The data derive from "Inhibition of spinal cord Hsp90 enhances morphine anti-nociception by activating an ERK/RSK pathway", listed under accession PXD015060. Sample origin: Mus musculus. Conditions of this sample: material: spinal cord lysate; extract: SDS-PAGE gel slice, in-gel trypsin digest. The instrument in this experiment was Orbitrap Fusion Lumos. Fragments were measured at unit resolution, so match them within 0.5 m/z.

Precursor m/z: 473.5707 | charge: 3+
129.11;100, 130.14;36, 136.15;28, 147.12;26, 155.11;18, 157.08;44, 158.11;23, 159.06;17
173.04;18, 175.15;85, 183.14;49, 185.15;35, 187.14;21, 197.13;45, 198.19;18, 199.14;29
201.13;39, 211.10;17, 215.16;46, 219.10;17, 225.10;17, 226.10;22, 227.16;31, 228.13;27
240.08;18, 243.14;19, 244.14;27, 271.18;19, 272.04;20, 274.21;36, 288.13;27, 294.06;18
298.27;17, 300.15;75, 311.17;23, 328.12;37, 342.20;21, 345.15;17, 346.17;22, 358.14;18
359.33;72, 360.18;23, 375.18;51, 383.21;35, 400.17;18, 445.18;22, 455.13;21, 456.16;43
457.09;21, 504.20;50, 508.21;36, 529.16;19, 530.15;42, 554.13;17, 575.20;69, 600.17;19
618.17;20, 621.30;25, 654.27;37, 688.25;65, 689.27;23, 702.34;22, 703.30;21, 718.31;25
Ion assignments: 175.15 = y1+; 575.20 = y5+; 688.25 = y6+; 375.18 = y3+; 504.20 = y4+; 157.08 = y1-H2O+; 288.13 = y5++; 689.27 = y6+ M+1; 618.17 = b6+; 600.17 = b6-H2O+; 529.16 = b5-H2O+; 400.17 = b4+; 358.14 = y3-NH3+; 345.15 = y6++
Match: QAEAM(+15.99)ALLAEAER
Conf.: confident
Modified residues: oxidation on M5 | Error: +2.2 ppm | Explained intensity: 26% | Species: Mus musculus | Residues the ladder does not order: Q1-A4, M5-A6, A11-E12